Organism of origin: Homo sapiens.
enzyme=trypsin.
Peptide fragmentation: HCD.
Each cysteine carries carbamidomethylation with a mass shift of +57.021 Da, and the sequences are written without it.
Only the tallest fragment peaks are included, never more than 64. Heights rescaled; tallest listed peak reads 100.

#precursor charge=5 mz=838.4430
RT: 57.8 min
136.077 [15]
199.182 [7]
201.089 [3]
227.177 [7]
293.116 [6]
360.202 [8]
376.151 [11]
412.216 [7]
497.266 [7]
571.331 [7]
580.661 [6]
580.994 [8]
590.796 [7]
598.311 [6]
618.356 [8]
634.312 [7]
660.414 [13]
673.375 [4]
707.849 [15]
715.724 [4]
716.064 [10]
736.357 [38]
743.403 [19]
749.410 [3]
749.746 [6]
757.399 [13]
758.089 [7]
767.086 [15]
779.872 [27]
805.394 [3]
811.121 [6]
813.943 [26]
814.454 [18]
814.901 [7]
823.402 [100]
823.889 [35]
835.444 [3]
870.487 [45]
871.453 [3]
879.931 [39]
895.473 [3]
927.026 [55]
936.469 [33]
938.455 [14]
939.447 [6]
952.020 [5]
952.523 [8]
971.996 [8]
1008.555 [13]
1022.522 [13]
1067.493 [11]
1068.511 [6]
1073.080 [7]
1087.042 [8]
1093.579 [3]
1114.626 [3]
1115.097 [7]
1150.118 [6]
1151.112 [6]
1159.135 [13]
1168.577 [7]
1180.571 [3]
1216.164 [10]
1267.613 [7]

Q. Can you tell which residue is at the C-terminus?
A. Arginine, written R.

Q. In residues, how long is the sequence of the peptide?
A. Residue count: 38.

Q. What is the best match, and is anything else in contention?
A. AEADKNDKSVKDLVILLYETALLSSGFSLEDPQTHANR
Est. probability: 0.99

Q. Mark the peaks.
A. {"136.08": "immonium Y", "199.18": "int IL-CO", "201.09": "b2", "227.18": "int IL", "293.12": "int YE", "360.20": "y3", "412.22": "y7++", "497.27": "y4", "580.66": "b16+++", "580.99": "b16+++ isotope", "590.80": "y10++", "598.31": "y5", "618.36": "b17+++", "634.31": "y11++", "707.85": "y12++", "715.72": "b19+++", "736.36": "y13++", "749.41": "b20+++", "749.75": "b20+++ isotope", "757.40": "b14++", "779.87": "y14++", "813.94": "b15++", "823.40": "y15++", "870.49": "b16++", "879.93": "y16++", "927.03": "b17++", "936.47": "y17++", "938.46": "y8", "972.00": "y18++", "1008.56": "b18++", "1022.52": "y19++", "1067.49": "y9", "1073.08": "b19++", "1087.04": "y20++", "1115.10": "b20-NH3++", "1150.12": "b21-H2O++", "1159.14": "b21++", "1168.58": "y21++", "1180.57": "y10", "1267.61": "y11"}

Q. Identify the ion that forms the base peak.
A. The ion at m/z 823.402 is y15++, corresponding to the last 15 residues (SSGFSLEDPQTHANR), charge 2+.

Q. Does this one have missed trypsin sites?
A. The peptide has 3, after K5, K8 and K11.

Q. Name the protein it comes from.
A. Heat shock protein HSP 90-alpha (HSP90AA1, P07900), residues 650 to 687.